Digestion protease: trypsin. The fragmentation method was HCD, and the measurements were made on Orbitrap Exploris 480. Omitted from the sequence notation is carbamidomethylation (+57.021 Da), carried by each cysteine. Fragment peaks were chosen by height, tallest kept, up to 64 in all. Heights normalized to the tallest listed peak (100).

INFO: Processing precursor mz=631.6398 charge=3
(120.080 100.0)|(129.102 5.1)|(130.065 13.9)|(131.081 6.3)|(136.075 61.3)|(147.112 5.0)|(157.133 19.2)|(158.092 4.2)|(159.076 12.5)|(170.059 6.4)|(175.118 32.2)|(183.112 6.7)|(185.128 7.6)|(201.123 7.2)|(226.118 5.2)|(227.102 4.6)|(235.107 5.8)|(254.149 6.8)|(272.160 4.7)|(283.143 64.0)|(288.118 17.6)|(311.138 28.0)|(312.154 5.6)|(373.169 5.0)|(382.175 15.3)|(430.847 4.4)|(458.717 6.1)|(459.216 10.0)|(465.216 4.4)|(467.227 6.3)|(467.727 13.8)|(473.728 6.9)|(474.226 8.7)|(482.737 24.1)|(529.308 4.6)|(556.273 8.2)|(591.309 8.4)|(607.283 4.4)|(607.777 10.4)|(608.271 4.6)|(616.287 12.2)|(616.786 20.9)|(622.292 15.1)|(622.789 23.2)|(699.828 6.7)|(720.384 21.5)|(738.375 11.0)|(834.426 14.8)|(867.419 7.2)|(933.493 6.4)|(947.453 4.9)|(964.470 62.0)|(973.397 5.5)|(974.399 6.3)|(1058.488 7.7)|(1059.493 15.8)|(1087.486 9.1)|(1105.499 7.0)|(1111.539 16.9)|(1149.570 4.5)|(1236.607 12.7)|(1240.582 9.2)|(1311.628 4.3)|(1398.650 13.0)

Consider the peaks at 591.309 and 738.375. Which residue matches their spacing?
With a residue mass of 147.068, phenylalanine (F) matches the gap of 147.066.

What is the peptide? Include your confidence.
FYAISAEFPEFSNKDK, probability 99%

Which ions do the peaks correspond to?
- 147.11: y1
- 591.31: y5
- 738.38: y6
- 867.42: y7
- 964.47: y8
- 482.74: y8^2
- 1111.54: y9
- 556.27: y9^2
- 1240.58: y10
- 1311.63: y11
- 1398.65: y12
- 699.83: y12^2
- 311.14: b2
- 382.18: b3
- 129.10: y1-H2O
- 947.45: y8-NH3
- 474.23: y8-NH3^2
- 283.14: a2
- 131.08: SA-CO internal
- 157.13: AI-CO internal
- 159.08: SA internal
- 183.11: IS-H2O internal
- 185.13: AI internal
- 201.12: IS internal
- 227.10: PE internal
- 235.11: YA internal
- 254.15: AIS-H2O internal
- 272.16: AIS internal
- 288.12: SAE internal
- 120.08: F immonium
- 136.08: Y immonium

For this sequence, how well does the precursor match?
The calculated m/z is 631.6404, so the error is -0.9 ppm.

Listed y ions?
y1, y5, y6, y7, y8, y9, y10, y11 and y12.

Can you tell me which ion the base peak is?
m/z: 120.080 | Ion: F immonium | Description: the immonium ion of phenylalanine

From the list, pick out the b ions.
b2 and b3.